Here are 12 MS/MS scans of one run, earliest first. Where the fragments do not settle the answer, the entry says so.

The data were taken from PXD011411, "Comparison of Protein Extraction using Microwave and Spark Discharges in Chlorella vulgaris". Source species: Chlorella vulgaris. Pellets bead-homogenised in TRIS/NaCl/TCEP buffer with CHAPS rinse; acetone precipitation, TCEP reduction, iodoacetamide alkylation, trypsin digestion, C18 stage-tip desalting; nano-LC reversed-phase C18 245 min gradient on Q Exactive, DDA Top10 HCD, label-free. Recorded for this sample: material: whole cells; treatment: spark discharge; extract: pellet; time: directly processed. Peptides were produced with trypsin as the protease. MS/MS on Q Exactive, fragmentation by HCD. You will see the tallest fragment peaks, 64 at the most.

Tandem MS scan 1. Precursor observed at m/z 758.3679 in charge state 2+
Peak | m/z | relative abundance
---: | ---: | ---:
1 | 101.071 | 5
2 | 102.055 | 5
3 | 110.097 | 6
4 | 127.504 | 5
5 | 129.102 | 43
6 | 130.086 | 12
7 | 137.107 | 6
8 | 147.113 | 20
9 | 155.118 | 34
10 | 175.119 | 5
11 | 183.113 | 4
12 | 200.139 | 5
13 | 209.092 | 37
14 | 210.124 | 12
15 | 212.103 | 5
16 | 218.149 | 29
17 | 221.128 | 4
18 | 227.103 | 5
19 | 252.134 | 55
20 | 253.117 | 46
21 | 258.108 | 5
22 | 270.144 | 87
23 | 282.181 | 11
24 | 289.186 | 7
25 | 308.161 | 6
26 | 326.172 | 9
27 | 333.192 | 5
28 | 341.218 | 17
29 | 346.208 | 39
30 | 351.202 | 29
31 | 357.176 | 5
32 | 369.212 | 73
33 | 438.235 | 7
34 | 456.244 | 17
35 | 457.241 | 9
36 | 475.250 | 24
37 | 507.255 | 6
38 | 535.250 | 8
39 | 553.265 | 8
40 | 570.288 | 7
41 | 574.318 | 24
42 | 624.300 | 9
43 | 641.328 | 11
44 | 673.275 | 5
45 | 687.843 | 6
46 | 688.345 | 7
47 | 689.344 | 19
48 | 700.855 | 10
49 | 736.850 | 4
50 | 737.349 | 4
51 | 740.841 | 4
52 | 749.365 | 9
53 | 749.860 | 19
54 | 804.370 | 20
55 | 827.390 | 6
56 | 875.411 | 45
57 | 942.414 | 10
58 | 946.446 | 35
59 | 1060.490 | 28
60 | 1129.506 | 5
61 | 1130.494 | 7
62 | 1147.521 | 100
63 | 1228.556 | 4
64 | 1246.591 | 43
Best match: [+26.0157]-DKVSNAADDVEGAAK
Est. probability: 90%
Alternative assignments: n/a
Modified residues: an acetaldehyde adduct on the N-terminus; Explained intensity: 82%; Neutral mass: 1514.721 Da
Identified fragments:
mz,ion
102.055,imm E
129.102,y1-H2O
130.086,y1-NH3
147.113,y1
200.139,y2-H2O
218.149,y2
252.134,b2-H2O
253.117,b2-NH3
258.108,AAD internal
270.144,b2
289.186,y3
341.218,a3
346.208,y4
351.202,b3-H2O
357.176,VEGA internal
369.212,b3
438.235,b4-H2O
456.244,b4
457.241,y5-H2O
475.250,y5
553.265,b5-NH3
570.288,b5
574.318,y6
624.300,b6-NH3
641.328,b6
687.843,y14++
688.345,y14++ 13C
689.344,y7
749.365,precursor-H2O++
749.860,precursor-NH3++
804.370,y8
827.390,b8
875.411,y9
942.414,b9
946.446,y10
1060.490,y11
1129.506,y12-H2O
1130.494,y12-NH3
1147.521,y12
1246.591,y13

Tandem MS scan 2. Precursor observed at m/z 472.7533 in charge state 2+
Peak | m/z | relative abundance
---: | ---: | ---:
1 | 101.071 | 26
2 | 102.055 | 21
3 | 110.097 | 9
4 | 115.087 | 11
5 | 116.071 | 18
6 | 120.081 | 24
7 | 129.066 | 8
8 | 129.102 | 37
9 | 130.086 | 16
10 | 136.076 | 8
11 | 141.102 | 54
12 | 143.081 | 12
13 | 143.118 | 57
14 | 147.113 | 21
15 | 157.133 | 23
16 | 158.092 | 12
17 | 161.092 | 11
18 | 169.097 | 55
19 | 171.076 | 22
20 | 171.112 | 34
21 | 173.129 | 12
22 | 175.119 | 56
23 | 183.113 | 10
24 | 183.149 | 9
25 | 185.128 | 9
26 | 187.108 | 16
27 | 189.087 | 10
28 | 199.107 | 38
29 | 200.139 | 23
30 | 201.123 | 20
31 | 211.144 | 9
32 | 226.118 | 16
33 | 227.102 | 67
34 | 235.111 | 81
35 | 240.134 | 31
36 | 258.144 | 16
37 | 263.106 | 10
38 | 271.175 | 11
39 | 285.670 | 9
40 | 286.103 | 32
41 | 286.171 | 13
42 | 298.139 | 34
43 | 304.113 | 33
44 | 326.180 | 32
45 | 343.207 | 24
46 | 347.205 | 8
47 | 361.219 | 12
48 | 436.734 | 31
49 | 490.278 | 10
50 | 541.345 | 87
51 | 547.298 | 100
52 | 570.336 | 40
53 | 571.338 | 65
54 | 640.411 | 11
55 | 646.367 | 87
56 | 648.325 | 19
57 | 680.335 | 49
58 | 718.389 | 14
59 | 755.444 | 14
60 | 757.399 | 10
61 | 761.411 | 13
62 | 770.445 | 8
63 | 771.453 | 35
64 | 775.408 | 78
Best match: APEVGFPAR at M+1
Est. probability: 99%
Alternative assignments: n/a
Modified residues: none; Explained intensity: 38%; Neutral mass: 943.492 Da (M+1 peak)
Identified fragments:
mz,ion
102.055,imm E
120.081,imm F
141.102,a2
158.092,y1-NH3
169.097,b2
175.119,y1
298.139,b3
326.180,y3-NH3
343.207,y3
436.734,y8++
490.278,y4
547.298,y5
646.367,y6
680.335,b7-H2O
757.399,y7-H2O
775.408,y7

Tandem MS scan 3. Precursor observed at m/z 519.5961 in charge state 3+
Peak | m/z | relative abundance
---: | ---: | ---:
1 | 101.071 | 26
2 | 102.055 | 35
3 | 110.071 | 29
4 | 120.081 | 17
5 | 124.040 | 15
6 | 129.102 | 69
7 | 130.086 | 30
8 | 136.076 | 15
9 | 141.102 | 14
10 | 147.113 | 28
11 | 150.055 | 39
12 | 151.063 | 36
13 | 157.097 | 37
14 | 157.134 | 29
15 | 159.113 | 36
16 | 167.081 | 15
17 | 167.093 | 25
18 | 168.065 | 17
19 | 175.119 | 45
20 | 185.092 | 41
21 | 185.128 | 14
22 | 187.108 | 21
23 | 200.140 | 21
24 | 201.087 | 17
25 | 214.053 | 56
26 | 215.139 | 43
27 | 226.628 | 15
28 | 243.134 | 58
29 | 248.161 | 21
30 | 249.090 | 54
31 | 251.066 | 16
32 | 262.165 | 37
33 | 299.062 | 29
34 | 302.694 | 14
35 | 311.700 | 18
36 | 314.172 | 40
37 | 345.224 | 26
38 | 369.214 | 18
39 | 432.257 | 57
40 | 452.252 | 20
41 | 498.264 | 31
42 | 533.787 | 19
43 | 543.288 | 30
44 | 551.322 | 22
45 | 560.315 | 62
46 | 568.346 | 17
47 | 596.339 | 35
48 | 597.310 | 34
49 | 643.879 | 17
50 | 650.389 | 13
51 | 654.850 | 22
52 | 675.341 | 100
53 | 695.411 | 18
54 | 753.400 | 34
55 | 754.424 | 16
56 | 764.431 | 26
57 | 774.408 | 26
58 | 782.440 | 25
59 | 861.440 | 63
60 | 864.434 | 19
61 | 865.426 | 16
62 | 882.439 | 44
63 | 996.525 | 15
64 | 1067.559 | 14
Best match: TM[+15.9949]LEAIEGVH[+57.0215]QQK
Est. probability: 70%
Alternative assignments: n/a
Neutral mass: 1555.766 Da
Identified fragments:
mz,ion
101.071,imm Q
102.055,imm E
110.071,imm H
129.102,y1-H2O
130.086,y1-NH3
147.113,y1
185.092,b2-CH4SO
249.090,b2
314.172,LEA internal
498.264,y8++
533.787,y9++
597.310,y4
654.850,y11++
675.341,b6
753.400,y6
864.434,y7-H2O
865.426,y7-NH3
882.439,y7

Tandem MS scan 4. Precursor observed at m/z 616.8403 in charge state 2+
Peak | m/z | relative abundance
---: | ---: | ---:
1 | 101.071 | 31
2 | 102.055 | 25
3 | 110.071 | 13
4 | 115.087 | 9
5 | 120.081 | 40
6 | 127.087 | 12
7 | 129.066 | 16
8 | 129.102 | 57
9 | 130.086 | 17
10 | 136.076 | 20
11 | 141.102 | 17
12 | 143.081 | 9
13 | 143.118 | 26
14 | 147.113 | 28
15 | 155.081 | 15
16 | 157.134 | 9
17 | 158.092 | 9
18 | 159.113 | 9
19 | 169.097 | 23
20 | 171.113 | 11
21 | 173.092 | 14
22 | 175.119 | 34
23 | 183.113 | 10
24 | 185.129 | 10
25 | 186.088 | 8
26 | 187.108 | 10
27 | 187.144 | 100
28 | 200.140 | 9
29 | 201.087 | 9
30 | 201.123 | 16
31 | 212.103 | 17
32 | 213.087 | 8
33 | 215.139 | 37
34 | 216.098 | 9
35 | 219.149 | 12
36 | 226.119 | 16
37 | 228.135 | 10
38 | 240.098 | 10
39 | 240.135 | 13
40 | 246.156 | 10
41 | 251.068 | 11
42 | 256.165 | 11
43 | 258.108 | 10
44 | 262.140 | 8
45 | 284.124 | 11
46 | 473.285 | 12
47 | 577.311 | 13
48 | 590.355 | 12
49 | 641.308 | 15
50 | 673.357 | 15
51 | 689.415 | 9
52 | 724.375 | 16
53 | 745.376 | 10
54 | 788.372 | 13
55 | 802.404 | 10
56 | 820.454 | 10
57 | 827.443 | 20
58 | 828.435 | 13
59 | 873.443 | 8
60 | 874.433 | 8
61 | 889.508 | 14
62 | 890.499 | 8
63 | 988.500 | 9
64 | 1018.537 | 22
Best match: TLEAEVSGTVVK
Est. probability: 85%
Alternative assignments: n/a
Modified residues: none; Explained intensity: 31%; Neutral mass: 1231.666 Da
Identified fragments:
mz,ion
102.055,imm E
129.102,y1-H2O
130.086,y1-NH3
147.113,y1
187.144,a2
215.139,b2
590.355,y6
689.415,y7
889.508,y9
1018.537,y10

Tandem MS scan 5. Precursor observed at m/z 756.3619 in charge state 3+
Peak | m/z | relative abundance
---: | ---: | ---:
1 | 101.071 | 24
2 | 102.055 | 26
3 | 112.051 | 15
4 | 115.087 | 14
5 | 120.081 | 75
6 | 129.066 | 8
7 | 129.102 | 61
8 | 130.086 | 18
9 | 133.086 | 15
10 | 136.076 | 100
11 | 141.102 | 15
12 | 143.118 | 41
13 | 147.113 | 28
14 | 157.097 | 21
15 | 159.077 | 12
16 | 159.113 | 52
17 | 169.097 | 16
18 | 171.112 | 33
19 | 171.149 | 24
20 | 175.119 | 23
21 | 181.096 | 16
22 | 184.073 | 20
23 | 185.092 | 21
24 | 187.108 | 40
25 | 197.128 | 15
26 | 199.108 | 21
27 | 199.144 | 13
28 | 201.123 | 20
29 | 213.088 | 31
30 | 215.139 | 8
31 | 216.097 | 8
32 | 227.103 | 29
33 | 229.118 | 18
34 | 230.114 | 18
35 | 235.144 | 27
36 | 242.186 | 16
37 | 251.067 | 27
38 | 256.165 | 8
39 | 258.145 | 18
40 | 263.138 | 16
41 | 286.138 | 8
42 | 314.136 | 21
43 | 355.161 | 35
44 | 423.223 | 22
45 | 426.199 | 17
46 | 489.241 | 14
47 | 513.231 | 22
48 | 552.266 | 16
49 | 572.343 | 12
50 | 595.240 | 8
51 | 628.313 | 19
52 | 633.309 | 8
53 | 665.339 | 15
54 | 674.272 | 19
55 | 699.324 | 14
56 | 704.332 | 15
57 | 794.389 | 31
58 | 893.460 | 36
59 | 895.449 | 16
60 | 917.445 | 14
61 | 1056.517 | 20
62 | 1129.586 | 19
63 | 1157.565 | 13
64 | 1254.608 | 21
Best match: SVSPEQAPDTPTYVEIEFEK at M+1
Est. probability: 99%
Alternative assignments: n/a
Modified residues: none; Explained intensity: 50%; Neutral mass: 2266.064 Da (M+1 peak)
Identified fragments:
mz,ion
101.071,imm Q
102.055,imm E
120.081,imm F
129.102,y1-H2O
130.086,y1-NH3
136.076,imm Y
147.113,y1
159.113,a2
169.097,b2-H2O
187.108,b2
258.145,y2-H2O
314.136,SPE internal
355.161,PEQ internal
423.223,y3
426.199,PEQA internal
552.266,y4
665.339,y5
699.324,b7
794.389,y6
893.460,y7
1056.517,y8
1157.565,y9
1254.608,y10

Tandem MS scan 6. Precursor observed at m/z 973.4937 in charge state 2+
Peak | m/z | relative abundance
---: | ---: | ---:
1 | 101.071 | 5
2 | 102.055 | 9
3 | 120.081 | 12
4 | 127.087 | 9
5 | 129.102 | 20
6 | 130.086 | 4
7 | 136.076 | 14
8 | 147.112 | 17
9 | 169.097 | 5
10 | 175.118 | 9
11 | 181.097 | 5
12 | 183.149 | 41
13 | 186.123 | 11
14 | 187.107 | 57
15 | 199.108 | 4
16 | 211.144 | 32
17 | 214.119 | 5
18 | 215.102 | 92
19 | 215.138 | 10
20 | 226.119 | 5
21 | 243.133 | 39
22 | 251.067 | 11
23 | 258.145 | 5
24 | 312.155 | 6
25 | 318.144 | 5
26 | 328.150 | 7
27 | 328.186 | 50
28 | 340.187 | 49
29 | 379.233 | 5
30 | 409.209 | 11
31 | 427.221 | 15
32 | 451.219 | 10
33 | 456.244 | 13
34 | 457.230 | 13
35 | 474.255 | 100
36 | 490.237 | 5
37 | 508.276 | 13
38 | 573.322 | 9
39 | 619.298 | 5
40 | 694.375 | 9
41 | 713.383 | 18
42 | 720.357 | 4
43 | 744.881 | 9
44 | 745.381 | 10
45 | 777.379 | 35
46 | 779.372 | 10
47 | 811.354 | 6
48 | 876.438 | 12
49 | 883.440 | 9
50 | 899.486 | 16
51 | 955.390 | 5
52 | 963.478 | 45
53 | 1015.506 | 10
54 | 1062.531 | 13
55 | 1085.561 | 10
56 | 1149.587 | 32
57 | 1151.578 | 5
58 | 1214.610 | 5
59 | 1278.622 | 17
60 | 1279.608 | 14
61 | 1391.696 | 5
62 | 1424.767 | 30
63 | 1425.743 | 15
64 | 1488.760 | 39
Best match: DVIEPLESVSVGM[+15.9949]VPTEK at M+1
Est. probability: 99%
Alternative assignments: n/a
Modified residues: oxidation on M13; Explained intensity: 78%; Neutral mass: 1944.973 Da (M+1 peak)
Identified fragments:
mz,ion
102.055,imm E
129.102,y1-H2O
130.086,y1-NH3
147.112,y1
181.097,PT-H2O internal
183.149,PL-CO internal
187.107,a2
199.108,PT internal
211.144,PL internal
215.102,b2
215.138,IE-CO internal
243.133,IE internal
258.145,y2-H2O
328.150,PTE internal
328.186,b3
340.187,IEP internal
427.221,PLES internal
456.244,y4-H2O
457.230,b4
474.255,y4
573.322,y5
713.383,y7-CH4SO
720.357,y6
744.881,y14++
745.381,y14++ 13C
777.379,y7
876.438,y8
883.440,b8
899.486,y9-CH4SO
963.478,y9
1149.587,y11
1278.622,y12
1391.696,y13
1424.767,y14-CH4SO
1488.760,y14

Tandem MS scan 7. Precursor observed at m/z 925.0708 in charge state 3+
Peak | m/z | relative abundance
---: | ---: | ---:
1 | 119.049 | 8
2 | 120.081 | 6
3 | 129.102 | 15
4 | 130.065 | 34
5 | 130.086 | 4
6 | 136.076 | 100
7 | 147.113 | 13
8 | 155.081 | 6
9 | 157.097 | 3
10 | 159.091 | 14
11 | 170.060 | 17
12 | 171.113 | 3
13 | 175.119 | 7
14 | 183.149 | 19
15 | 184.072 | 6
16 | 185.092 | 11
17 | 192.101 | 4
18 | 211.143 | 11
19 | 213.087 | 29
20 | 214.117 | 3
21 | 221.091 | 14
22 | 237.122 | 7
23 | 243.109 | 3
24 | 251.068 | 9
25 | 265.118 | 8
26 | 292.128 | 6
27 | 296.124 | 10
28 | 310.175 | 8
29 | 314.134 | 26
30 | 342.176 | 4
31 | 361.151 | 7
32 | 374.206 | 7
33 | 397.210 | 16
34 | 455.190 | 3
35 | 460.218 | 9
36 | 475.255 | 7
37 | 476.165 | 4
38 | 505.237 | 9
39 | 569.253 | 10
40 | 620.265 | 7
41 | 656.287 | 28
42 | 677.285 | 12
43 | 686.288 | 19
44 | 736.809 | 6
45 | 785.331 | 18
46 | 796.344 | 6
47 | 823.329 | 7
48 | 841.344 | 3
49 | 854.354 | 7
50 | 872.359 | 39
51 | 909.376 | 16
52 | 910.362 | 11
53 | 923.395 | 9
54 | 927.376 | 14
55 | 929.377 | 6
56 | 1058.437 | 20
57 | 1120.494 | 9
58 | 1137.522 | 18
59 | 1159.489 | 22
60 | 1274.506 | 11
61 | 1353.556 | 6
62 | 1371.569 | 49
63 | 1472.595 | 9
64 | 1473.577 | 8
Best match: YGANVDGYSPIYTPDTWSESGDSYK at M+1
Est. probability: 99%
Alternative assignments: n/a
Modified residues: none; Explained intensity: 82%; Neutral mass: 2772.191 Da (M+1 peak)
Identified fragments:
mz,ion
129.102,y1-H2O
130.086,y1-NH3
136.076,imm Y
147.113,y1
157.097,SP-CO internal
159.091,imm W
183.149,PI-CO internal
185.092,SP internal
211.143,PI internal
213.087,PD internal
214.117,NV internal
221.091,b2
237.122,YT-CO internal
243.109,GAN internal
265.118,YT internal
292.128,b3
296.124,TPD-H2O internal
310.175,y2
314.134,TPD internal
342.176,GANV internal
374.206,PIY internal
397.210,y3
475.255,PIYT internal
505.237,b5
569.253,y5
620.265,b6
656.287,y6
677.285,b7
686.288,y12++
736.809,y13++
785.331,y7
823.329,b8-NH3
854.354,y8-H2O
872.359,y8
909.376,b9-H2O
910.362,b9-NH3
923.395,y16++
927.376,b9
1058.437,y9
1120.494,b11-NH3
1137.522,b11
1159.489,y10
1274.506,y11
1353.556,y12-H2O
1371.569,y12
1472.595,y13

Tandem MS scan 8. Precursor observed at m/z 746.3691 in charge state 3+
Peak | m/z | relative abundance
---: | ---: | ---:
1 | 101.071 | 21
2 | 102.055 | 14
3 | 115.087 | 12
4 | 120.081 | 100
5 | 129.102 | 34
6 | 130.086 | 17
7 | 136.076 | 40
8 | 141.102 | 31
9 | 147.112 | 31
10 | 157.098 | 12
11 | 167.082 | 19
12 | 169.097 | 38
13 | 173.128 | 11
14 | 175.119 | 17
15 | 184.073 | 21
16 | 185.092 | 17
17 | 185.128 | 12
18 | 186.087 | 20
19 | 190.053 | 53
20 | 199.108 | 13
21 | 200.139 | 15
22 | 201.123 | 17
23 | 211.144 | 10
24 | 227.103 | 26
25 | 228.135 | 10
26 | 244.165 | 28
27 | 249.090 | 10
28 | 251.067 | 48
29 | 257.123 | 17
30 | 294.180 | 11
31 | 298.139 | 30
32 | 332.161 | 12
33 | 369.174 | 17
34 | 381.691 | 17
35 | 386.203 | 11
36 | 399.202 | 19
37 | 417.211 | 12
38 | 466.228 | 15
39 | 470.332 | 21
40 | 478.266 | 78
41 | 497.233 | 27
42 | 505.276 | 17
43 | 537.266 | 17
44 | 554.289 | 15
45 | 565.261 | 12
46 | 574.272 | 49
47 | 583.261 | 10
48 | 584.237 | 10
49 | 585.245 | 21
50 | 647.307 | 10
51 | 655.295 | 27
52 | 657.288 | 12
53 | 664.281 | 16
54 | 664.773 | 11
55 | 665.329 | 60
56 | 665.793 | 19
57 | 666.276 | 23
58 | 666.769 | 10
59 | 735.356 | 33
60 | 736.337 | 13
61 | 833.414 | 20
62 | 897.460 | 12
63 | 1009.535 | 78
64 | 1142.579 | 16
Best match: PAPEAAQPAFTM[+15.9949]PSFSLPSFK
Est. probability: 90%
Alternative assignments: n/a
Modified residues: oxidation on M12; Explained intensity: 45%; Neutral mass: 2236.085 Da
Identified fragments:
mz,ion
101.071,imm Q
102.055,imm E
120.081,imm F
129.102,y1-H2O
130.086,y1-NH3
141.102,a2
147.112,y1
169.097,b2
294.180,y2
298.139,APE internal
332.161,PSF internal
369.174,APEA internal
417.211,PAFT internal
466.228,b5
478.266,y4
497.233,PEAAQ internal
505.276,y9++
537.266,b6
665.329,b7
833.414,b9
1009.535,y9

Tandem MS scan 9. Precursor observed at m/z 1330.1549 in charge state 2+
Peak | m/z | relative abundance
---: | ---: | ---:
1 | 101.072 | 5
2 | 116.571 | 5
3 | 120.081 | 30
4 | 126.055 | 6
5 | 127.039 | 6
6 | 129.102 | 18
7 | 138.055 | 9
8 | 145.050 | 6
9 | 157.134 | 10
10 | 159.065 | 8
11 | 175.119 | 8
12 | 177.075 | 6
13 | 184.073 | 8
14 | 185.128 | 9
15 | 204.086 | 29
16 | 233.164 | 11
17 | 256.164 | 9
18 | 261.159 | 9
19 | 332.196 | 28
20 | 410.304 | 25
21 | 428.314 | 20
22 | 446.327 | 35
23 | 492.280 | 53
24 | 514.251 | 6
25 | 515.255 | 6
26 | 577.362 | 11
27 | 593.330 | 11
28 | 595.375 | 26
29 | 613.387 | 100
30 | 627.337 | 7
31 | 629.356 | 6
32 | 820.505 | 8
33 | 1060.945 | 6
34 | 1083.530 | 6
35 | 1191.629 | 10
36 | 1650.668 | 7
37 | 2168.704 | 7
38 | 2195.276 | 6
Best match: AIFIESPDNM[+15.9949]FSVENELLTPTFK at M+1
Est. probability: 60%
Alternative assignments: n/a
Neutral mass: 2658.295 Da (M+1 peak)
Identified fragments:
mz,ion
120.081,imm F
129.102,y1-H2O
157.134,a2
185.128,b2
332.196,b3
492.280,y4
593.330,y5
1191.629,y10

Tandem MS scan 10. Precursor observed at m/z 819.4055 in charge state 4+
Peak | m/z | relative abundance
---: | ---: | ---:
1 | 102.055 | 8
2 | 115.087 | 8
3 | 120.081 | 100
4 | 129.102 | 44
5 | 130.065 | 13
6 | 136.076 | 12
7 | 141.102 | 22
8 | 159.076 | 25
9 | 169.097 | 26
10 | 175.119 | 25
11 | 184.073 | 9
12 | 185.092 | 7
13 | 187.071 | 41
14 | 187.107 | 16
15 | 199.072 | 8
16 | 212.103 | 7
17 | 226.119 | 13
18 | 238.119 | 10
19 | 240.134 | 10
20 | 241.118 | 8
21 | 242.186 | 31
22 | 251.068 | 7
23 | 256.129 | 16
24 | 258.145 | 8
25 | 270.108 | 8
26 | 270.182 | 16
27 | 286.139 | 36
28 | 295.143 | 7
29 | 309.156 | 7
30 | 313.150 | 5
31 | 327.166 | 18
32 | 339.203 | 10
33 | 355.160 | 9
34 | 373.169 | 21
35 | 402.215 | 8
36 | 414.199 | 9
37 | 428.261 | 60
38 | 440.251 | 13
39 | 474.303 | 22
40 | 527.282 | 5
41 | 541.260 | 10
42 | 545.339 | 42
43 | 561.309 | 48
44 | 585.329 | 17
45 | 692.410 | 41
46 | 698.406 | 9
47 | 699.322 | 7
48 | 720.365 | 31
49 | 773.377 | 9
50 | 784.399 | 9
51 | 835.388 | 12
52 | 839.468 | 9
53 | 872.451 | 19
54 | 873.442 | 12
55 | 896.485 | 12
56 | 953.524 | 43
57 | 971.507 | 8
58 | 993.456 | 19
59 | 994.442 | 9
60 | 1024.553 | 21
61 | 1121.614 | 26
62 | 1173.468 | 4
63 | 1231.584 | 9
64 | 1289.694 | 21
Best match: DAVSPASAILDDGEEQEKEPAPAGGFFASIVR at M+1
Est. probability: 99%
Alternative assignments: n/a
Modified residues: none; Explained intensity: 63%; Neutral mass: 3273.593 Da (M+1 peak)
Identified fragments:
mz,ion
102.055,imm E
120.081,imm F
141.102,PA-CO internal
159.076,a2
169.097,PA internal
175.119,y1
185.092,SP internal
187.071,b2
187.107,VS internal
226.119,PAG internal
238.119,SPA-H2O internal
240.134,APA internal
256.129,SPA internal
258.145,a3
286.139,b3
295.143,FF internal
327.166,PASA internal
355.160,b4-H2O
373.169,b4
440.251,PASAI internal
474.303,y4
541.260,b6
545.339,y5
561.309,y11++
692.410,y6
699.322,b8
839.468,y7
896.485,y8
953.524,y9
1024.553,y10
1121.614,y11
1231.584,y23++
1289.694,y13

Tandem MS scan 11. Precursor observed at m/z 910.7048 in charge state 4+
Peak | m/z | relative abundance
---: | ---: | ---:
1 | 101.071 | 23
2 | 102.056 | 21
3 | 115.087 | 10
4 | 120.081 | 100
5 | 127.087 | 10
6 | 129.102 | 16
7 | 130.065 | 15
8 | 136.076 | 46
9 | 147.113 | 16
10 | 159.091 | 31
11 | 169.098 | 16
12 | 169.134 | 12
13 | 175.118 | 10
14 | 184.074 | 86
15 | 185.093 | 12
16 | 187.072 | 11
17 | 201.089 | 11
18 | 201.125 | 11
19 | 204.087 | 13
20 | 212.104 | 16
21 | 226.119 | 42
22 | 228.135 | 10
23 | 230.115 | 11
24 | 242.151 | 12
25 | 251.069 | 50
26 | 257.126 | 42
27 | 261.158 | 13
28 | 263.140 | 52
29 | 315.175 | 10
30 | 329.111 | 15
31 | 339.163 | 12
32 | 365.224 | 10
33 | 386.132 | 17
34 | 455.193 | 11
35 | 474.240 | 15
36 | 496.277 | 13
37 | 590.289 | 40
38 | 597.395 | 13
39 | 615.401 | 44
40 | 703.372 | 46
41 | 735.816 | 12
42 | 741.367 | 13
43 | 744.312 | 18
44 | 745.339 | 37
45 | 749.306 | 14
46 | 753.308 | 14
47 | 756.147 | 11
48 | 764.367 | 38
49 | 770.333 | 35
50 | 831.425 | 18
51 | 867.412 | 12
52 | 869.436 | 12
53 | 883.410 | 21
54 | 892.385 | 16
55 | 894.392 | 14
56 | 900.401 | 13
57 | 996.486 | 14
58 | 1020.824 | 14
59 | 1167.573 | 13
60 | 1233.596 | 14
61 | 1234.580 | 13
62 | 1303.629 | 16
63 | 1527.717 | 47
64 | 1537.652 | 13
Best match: QPAESQELLQQVQQLIEM[+15.9949]PQNDELQLQEASR at M+3
Est. probability: 90%
Alternative assignments: n/a
Modified residues: oxidation on M18; Explained intensity: 27%; Neutral mass: 3638.790 Da (M+3 peak)
Identified fragments:
mz,ion
101.071,a1
102.056,imm E
175.118,y1
226.119,b2
315.175,y3-H2O
590.289,y5
703.372,y6
753.308,b7-NH3
764.367,y13++
770.333,b7
831.425,y7
883.410,b8
996.486,b9
1527.717,y13

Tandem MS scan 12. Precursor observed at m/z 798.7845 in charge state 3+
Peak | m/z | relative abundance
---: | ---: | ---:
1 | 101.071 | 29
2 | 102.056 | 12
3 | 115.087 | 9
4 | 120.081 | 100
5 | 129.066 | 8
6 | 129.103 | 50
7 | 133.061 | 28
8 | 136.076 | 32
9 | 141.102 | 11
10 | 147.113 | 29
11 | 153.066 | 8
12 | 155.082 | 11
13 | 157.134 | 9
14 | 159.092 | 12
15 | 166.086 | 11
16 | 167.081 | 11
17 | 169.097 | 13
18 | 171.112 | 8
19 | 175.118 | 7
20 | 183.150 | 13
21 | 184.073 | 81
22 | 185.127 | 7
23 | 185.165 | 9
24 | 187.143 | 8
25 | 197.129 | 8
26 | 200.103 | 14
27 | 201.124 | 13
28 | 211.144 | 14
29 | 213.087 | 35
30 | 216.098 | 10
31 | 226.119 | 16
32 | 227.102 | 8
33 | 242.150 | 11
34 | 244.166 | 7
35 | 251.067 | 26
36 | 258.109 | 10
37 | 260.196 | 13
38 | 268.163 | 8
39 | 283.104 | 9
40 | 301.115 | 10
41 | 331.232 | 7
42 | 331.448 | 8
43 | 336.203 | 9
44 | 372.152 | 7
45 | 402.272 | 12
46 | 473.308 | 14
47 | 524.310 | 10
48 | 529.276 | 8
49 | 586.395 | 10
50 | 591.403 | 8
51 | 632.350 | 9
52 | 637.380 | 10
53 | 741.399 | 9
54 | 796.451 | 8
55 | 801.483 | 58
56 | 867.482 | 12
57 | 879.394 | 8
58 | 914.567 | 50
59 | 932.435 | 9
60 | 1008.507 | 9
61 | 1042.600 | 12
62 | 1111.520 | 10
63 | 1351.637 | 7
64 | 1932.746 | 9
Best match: TNKPLLEAIEGNAQLSQLAAAIK at M+1
Est. probability: 95%
Alternative assignments: n/a
Modified residues: none; Explained intensity: 32%; Neutral mass: 2393.332 Da (M+1 peak)
Identified fragments:
mz,ion
101.071,imm Q
102.056,imm E
129.103,y1-H2O
147.113,y1
216.098,b2
260.196,y2
283.104,EGN-H2O internal
301.115,EGN internal
331.232,y3
372.152,EGNA internal
402.272,y4
473.308,y5
524.310,PLLEA internal
586.395,y6
796.451,b7
801.483,y8
914.567,y9